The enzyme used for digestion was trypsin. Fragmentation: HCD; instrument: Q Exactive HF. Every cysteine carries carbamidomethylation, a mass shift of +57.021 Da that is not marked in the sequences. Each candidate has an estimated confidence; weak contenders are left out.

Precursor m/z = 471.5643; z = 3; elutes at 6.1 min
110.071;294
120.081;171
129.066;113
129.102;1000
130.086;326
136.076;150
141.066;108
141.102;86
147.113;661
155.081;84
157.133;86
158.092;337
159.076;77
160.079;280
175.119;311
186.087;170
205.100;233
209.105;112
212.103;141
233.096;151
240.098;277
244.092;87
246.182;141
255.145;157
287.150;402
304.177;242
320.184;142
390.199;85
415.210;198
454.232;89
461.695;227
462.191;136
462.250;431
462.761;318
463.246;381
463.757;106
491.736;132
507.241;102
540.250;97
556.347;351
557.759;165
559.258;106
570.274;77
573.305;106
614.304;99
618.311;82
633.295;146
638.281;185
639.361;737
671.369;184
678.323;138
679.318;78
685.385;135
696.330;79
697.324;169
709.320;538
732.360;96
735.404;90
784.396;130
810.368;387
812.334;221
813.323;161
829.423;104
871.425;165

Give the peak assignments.
y1 +K (147.113); y3 +NE (390.199); y7 (784.396); y8 +S (871.425); y10++ +DQ (557.759); y11++ +L (614.304); b2 +NA (186.087); y1-H2O (129.102); y1-NH3 (130.086); y9-NH3++ (491.736); a2 (158.092); imm(H) (110.071)

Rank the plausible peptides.
NALDQSSGHLNEK
Confidence: confident, 99%
Alternatives: none close

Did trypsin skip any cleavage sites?
No, none.

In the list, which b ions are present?
b2.

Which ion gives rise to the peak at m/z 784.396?
It is y7 at m/z 784.396: the last 7 residues (SGHLNEK), charge 1+.